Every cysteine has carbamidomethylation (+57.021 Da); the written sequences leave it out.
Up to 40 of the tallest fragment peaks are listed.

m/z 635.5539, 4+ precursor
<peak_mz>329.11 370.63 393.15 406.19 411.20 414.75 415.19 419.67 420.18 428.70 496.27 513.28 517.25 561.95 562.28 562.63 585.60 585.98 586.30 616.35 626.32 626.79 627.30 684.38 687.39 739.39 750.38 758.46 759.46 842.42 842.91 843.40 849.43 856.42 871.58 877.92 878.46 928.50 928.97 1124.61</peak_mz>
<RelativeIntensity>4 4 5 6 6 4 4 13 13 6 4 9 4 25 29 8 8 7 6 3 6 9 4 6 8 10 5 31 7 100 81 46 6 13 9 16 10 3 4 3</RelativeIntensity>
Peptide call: GHYLNVTAPSPEEMYERAEFAK
Estimated probability: 60%
Could also be: anything else, probability 40%
Matched peaks:
750.38  y12^2
842.42  y14^2
562.28  y14^3
877.92  y15^2
928.50  y16^2
684.38  b6
393.15  b7^2
856.42  b8
428.70  b8^2

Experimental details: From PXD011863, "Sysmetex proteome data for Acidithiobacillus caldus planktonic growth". Taxon: Acidithiobacillus caldus. Sample conditions: material: planktonic cells. Digestion was done with trypsin. Acquired on LTQ Orbitrap Elite. Fragments were measured at unit resolution, so match them within 0.5 m/z.